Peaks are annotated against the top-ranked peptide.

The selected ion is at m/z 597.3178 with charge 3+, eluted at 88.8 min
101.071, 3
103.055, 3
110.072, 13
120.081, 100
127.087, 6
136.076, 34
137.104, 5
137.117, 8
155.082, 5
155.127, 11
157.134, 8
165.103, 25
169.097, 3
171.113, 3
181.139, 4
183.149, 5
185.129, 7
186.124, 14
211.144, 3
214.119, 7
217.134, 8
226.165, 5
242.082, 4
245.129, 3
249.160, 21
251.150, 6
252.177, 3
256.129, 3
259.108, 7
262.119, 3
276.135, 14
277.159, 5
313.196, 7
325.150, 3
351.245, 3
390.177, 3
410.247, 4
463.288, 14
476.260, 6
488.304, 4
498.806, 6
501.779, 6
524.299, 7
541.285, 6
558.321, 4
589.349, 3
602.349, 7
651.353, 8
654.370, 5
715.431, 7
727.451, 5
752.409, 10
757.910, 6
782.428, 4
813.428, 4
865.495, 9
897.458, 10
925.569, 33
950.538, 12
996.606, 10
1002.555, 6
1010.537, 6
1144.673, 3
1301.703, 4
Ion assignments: 155.13 [y1] | 226.17 [y2] | 313.20 [y3] | 476.26 [y4] | 589.35 [y5] | 752.41 [y6] | 865.50 [y7] | 1002.56 [y8] | 501.78 [y8++] | 558.32 [y9++] | 1301.70 [y11] | 651.35 [y11++] | 757.91 [y13++] | 276.14 [b2] | 390.18 [b3] | 137.12 [y1-H2O] | 813.43 [y14-NH3++] | 259.11 [b2-NH3] | 171.11 [internal VA] | 186.12 [internal NV-CO] | 214.12 [internal NV] | 251.15 [internal LH] | 101.07 [imm. Q] | 110.07 [imm. H] | 120.08 [imm. F] | 136.08 [imm. Y]
Leading candidate: FQNVADLHLYLYSAK(+8.01), 0.99
Modifications: a heavy SILAC label on K15
Calculated mass: 1788.9290 Da
Intensity explained: 52%
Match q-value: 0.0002
Neutral mass: 1788.932 Da
Stretches of unproven order: F1-Q2, A5-D6

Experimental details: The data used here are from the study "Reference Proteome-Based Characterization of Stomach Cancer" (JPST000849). Origin (species): Homo sapiens. Experimental condition: strain: SNU-1; material: cells; health: stomach cancer; fraction: fraction 7. The protease used was trypsin. Setup: Q Exactive, HCD.